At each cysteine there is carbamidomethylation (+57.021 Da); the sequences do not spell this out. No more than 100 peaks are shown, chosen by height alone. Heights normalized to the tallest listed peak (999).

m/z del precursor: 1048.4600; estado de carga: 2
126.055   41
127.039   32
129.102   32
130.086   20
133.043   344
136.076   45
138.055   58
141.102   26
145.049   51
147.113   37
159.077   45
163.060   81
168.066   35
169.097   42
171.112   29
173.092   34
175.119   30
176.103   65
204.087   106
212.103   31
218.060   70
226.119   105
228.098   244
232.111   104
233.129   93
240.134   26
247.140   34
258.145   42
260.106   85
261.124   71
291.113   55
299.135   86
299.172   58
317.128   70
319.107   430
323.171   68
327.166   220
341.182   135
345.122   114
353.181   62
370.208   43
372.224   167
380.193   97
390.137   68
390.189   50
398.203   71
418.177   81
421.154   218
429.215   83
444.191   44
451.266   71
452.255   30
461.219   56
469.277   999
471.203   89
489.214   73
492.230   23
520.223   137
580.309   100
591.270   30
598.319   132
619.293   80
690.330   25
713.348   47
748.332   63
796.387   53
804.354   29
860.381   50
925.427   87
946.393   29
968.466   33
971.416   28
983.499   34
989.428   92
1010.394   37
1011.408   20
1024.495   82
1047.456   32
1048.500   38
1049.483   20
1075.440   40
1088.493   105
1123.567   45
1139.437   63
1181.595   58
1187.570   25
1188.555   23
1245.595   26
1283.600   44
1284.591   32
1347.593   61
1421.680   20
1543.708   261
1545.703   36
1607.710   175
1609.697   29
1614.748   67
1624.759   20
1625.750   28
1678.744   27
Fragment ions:
m/z 147.113: y1
m/z 372.224: y3
m/z 469.277: y4
m/z 598.319: y5
m/z 713.348: y6
m/z 860.381: y7
m/z 989.428: y8
m/z 1088.493: y9
m/z 1187.570: y10
m/z 1347.593: y11
m/z 1607.710: y13
m/z 804.354: y13 2+
m/z 1678.744: y14
m/z 159.077: b2
m/z 319.107: b3
m/z 418.177: b4
m/z 489.214: b5
m/z 129.102: y1-H2O
m/z 130.086: y1-NH3
m/z 258.145: y2-NH3
m/z 451.266: y4-H2O
m/z 452.255: y4-NH3
m/z 580.309: y5-H2O
m/z 796.387: y7-CH4SO
m/z 925.427: y8-CH4SO
m/z 971.416: y8-H2O
m/z 1024.495: y9-CH4SO
m/z 1123.567: y10-CH4SO
m/z 1283.600: y11-CH4SO
m/z 1543.708: y13-CH4SO
m/z 1614.748: y14-CH4SO
m/z 471.203: b5-H2O
m/z 291.113: a3
m/z 461.219: a5
m/z 317.128: int(GCV)
m/z 323.171: int(PPQ)
m/z 421.154: int(PYC)
m/z 520.223: int(PYCV)
m/z 619.293: int(PYCVV)
m/z 748.332: int(PYCVVE)
m/z 133.043: imm. C(cam)
m/z 136.076: imm. Y
m/z 1188.555: y10 13C
m/z 1284.591: y11-CH4SO 13C
Peptide: TGCVAPYCVVEM[Oxidation]DEPPQK 99%
Elemental formula: C88H138N22O31S3
Error: -0.3 ppm
Backbone bonds with an ion: 14 of 17
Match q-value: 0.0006
Order not shown by the fragments: T1-G2, P6-Y7, P16-Q17

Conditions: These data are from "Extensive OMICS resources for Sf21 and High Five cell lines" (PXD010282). The study's record names Spodoptera frugiperda and Trichoplusia ni. Experimental condition: strain: Sf21; material: cells; extract: tryptic peptides, high pH reversed-phase prefractionated; method: MaxQuant Andromeda peak list, HCD FTMS. Peptides were produced with trypsin as the protease. Fragment peaks have been charge-reduced to 1+ wherever their charge could be determined.